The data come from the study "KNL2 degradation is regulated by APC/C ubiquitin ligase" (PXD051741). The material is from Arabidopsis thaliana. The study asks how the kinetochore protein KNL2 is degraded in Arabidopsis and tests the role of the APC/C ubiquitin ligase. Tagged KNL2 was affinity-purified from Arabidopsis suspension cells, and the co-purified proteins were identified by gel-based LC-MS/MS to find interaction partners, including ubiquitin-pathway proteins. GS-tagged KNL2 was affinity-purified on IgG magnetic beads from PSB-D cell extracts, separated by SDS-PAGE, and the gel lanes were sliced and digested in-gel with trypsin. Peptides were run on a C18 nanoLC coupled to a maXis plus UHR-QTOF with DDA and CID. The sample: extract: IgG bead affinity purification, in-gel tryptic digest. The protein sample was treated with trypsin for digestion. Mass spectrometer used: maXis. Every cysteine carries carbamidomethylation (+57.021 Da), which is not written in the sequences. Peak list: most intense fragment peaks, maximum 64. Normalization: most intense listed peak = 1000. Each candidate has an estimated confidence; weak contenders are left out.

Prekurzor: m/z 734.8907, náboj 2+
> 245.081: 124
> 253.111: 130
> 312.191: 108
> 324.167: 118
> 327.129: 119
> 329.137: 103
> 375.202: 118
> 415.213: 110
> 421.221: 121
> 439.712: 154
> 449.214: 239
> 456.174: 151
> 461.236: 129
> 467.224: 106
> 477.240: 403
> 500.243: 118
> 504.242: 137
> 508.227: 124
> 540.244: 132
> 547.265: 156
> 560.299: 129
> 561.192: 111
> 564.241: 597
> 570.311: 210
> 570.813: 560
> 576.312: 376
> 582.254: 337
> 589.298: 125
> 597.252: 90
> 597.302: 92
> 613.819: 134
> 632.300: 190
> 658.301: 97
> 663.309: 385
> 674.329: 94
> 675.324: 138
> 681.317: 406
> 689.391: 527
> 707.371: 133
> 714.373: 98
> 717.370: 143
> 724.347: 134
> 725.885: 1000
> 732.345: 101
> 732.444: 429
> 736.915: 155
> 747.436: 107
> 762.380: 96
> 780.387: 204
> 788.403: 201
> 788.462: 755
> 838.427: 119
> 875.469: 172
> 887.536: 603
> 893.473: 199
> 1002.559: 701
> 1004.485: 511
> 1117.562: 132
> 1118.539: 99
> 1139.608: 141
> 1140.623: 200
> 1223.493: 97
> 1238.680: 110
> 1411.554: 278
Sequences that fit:
* [Acetyl]-STVHDVVLVGGSTR - 0.85
* none of these - 0.15
PTMs: acetylation on the N-terminus
Monoisotopic mass: 1467.7682 Da
Precursor mass error: -0.9 ppm
Backbone bonds with an ion: 9 of 13
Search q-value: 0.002
Measured neutral mass: 1467.767 Da
Residues the ladder does not order: S1-T2, G10-S12, T13-R14
Peak annotations: y5 at 477.24, y6 at 576.31, y7 at 689.39, y8 at 788.46, y9 at 887.54, y10 at 1002.56, y11 at 1139.61, y11^2 at 570.31, y12 at 1238.68, b4 at 467.22, b5 at 582.25, b6 at 681.32, b7 at 780.39, b8 at 893.47, b12^2 at 597.30, b4-H2O at 449.21, b5-H2O at 564.24, b6-H2O at 663.31, b7-H2O at 762.38, b8-H2O at 875.47, parent-H2O^2 at 725.89